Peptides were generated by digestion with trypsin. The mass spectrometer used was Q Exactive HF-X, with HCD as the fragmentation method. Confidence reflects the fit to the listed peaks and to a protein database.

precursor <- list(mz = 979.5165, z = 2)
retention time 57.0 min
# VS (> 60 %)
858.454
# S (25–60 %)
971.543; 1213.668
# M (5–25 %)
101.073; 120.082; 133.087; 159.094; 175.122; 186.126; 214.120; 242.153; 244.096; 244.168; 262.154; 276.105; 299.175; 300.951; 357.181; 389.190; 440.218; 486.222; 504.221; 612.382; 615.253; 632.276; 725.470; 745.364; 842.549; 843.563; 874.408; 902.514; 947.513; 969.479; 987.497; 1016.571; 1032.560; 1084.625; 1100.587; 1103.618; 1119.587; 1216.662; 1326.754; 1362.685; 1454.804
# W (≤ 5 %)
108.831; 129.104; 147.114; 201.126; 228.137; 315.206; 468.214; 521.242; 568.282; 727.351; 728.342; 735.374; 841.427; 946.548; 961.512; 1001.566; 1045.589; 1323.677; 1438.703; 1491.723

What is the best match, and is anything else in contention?
N[+0.9840]GALM[+15.9949]QIELLPNSANISR 98%

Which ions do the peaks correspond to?
* 858.454 = y(8)
* 1213.668 = y(11)
* 971.543 = y(9)
* 1084.625 = y(10)
* 1326.754 = y(12)
* 440.218 = b(5)-CH4SO
* 987.497 = b(9)
* 632.276 = b(6)
* 1454.804 = y(13)
* 874.408 = b(8)
* 745.364 = b(7)
* 357.181 = b(4)
* 299.175 = internal ANI
* 389.190 = internal LM[+15.9949]Q
* 262.154 = y(2)
* 244.096 = b(3)
* 242.153 = internal QI
* 1100.587 = b(10)
* 276.105 = internal M[+15.9949]Q
* 504.221 = b(5)
* 101.073 = imm(Q)
* 175.122 = y(1)
* 947.513 = prec-CH4SO^2
* 969.479 = b(9)-H2O
* 615.253 = b(6)-NH3
* 228.137 = internal NI
* 568.282 = b(6)-CH4SO
* 201.126 = internal IS
* 727.351 = b(7)-H2O
* 841.427 = y(8)-NH3
* 728.342 = b(7)-NH3